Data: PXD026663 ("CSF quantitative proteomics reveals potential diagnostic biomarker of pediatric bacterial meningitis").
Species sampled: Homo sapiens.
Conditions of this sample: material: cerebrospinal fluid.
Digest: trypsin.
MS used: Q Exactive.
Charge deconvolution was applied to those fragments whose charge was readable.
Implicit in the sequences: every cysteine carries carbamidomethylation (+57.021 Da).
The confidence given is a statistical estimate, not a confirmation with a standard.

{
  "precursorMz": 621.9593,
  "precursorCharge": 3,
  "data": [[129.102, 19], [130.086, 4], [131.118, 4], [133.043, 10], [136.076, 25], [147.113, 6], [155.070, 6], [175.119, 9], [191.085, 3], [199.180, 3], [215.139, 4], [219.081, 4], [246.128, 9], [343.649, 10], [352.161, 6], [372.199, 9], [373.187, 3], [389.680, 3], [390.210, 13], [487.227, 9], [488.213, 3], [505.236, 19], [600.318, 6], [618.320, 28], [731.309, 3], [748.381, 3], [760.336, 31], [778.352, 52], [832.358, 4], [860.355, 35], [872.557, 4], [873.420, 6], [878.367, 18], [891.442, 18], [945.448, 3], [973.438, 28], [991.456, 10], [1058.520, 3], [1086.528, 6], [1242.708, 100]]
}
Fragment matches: 175.119 -> y1 +R, 390.210 -> y3 +NT, 505.236 -> y4 +D, 618.320 -> y5 +L, 778.352 -> y6 +C, 389.680 -> y6(2+), 891.442 -> y7 +L, 731.309 -> b6, 860.355 -> b7 +E, 973.438 -> b8 +L, 487.227 -> b8(2+), 1086.528 -> b9 +L, 372.199 -> y3-18, 373.187 -> y3-17, 488.213 -> y4-17, 760.336 -> y6-18, 873.420 -> y7-18, 832.358 -> a7, 945.448 -> a8, 1058.520 -> a9, 133.043 -> immonium C(cam), 136.076 -> immonium Y
Proposed peptide: AD(-18.01)RDQYELLCLDNTR
Match probability: 0.40
Also possible: ADRD(-18.01)QYELLCLDNTR, 0.40; other, 0.20
Source protein: Serotransferrin (TF, P02787); Protein positions: 237-251; Species: Homo sapiens